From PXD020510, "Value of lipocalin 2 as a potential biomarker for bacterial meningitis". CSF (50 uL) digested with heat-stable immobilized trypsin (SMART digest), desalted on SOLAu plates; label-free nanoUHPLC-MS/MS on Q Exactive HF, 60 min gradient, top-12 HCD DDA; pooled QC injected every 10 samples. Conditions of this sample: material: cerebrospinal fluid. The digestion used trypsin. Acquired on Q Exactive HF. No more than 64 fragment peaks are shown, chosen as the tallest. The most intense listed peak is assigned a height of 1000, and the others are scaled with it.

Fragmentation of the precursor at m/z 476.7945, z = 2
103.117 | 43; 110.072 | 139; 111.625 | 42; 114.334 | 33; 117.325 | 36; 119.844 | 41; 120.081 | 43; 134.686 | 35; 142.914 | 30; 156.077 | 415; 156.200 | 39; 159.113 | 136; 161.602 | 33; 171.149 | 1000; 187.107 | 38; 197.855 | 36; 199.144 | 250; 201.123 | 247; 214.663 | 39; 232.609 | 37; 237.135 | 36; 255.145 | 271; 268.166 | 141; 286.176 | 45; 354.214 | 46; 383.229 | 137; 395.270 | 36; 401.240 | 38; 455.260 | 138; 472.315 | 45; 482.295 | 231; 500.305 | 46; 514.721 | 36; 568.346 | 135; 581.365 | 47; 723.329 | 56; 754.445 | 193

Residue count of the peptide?
It contains 9 residues.

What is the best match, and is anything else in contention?
VVSVLTVVH (99%)

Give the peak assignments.
H immonium 110.07, y1 156.08, int VS-28 159.11, a2 171.15, int VS 187.11, b2 199.14, int TV 201.12, y2-18 237.14, y2 255.15, b3-18 268.17, b3 286.18, y3 354.21, int SVLT 401.24, y4 455.26, y5 568.35, b6-18 581.37, y7 754.45

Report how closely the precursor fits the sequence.
The computed m/z is 476.7949; the error is therefore -0.9 ppm.

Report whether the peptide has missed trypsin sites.
Zero.

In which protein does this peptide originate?
Immunoglobulin heavy constant gamma 2 (IGHG2, P01859), residues 181 to 189.

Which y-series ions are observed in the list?
y1, y2, y3, y4, y5 and y7.